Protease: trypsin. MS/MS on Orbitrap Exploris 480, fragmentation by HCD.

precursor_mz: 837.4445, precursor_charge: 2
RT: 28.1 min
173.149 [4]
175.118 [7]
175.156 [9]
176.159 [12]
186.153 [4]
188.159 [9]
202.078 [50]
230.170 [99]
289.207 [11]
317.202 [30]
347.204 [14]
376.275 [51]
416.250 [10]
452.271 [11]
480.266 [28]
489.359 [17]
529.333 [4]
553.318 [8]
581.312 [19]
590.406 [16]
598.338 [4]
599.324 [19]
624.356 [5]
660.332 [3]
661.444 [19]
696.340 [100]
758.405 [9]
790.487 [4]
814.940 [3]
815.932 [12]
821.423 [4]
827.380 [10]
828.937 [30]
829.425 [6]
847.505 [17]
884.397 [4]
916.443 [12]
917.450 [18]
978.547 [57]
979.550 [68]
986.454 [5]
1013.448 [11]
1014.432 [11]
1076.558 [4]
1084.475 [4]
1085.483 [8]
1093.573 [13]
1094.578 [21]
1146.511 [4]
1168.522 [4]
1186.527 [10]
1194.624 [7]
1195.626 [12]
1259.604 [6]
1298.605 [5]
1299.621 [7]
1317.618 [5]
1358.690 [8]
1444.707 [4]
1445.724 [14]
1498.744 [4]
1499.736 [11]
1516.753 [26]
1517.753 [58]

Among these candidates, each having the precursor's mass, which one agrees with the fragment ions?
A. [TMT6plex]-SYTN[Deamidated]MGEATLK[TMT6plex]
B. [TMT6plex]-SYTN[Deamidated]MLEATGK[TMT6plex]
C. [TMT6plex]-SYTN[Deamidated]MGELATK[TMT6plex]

A
Matched ions (b and y): 18 for A, 11 for B and 15 for C.

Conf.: near certain, 99%
Fragment annotation:
- 696.340: b4
- 230.170: whole tag
- 979.550: y7 M+1
- 978.547: y7
- 376.275: y1
- 828.937: parent-NH3++
- 317.202: b1
- 480.266: b2
- 661.444: y4
- 581.312: b3
- 489.359: y2
- 847.505: y6
- 590.406: y3
- 1093.573: y8
- 452.271: a2
- 289.207: a1
- 1013.448: b7
- 827.380: b5
- 553.318: a3
- 1194.624: y9
- 1298.605: b10
- 1076.558: y8-NH3
- 1084.475: b8
- 884.397: b6
- 790.487: y5